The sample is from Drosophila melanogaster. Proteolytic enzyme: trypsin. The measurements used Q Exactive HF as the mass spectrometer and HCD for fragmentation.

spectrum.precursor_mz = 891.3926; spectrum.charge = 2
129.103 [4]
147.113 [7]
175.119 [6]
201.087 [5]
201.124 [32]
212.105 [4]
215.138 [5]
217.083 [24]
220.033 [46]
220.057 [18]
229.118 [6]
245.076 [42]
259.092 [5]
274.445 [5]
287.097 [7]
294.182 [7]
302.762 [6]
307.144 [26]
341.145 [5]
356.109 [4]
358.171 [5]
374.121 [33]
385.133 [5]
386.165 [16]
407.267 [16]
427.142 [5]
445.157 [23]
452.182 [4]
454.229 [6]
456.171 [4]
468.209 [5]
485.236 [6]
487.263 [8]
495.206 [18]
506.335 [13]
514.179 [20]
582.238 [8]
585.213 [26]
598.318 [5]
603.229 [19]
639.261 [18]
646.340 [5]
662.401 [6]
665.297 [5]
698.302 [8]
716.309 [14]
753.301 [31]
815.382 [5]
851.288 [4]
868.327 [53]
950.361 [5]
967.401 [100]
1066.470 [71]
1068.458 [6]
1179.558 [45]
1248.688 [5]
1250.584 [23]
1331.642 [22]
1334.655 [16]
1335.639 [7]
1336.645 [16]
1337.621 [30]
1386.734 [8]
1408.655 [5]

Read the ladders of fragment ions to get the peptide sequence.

The precursor ion (m/z 891.3926, charge 2+) has a neutral mass of 1780.771 Da.

y ladder as read from the C-terminus, with water plus a proton (19.018) as the base:
y1 147.113: +128.095 = K
y2 307.144: +160.031 = C(+57.02)
y4 495.206: +188.062 = a gap consistent with G + M, or S + T
y5 582.238: +87.032 = S
y6 639.261: +57.023 = G
y7 753.301: +114.040 = N
y8 868.327: +115.026 = D
y9 967.401: +99.074 = V
y10 1066.470: +99.069 = V
y11 1179.558: +113.088 = L/I
y12 1250.584: +71.026 = A
y13 1337.621: +87.037 = S
y14 1408.655: +71.034 = A
MH+ - last y ion: 373.12 = residues left unassigned

Start at 1.007 (a proton) and follow the b series from the N-terminus:
b2 245.076: +244.069 = a gap consistent with D + E, or M(+15.99) + P
b3 374.121: +129.045 = E
b4 445.157: +71.036 = A
b6 603.229: +158.072 = a gap consistent with A + S, or G + T
b7 716.309: +113.080 = L/I
b8 815.382: +99.073 = V

Reading, N- to C-terminus: {244.069}EASALVVDNGS{188.062}C[+57.0215]K (unresolved stretches are given as masses). L is written for L/I.

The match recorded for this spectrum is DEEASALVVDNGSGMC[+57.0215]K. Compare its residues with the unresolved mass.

244.069 Da is DE, whose residues add up to 244.070.
188.062 Da is GM, whose residues add up to 188.062.
Peptide mass: 1780.761 Da (calculated).

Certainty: very strong
Assignments: 967.40 = y9, 1066.47 = y10, 868.33 = y8, 1179.56 = y11, 245.08 = b2, 374.12 = b3, 753.30 = y7, 1337.62 = y13, 307.14 = y2, 585.21 = b6-H2O, 217.08 = a2, 1250.58 = y12, 445.16 = b4, 514.18 = b5-H2O, 603.23 = b6, 495.21 = y4, 639.26 = y6, 386.17 = int(VDNG), 716.31 = b7, 698.30 = b7-H2O, 582.24 = y5, 147.11 = y1, 287.10 = int(DNG), 950.36 = y9-NH3, 427.14 = b4-H2O, 1408.66 = y14, 201.09 = int(EA), 815.38 = b8, 259.09 = int(EE), 356.11 = b3-H2O, 129.10 = y1-H2O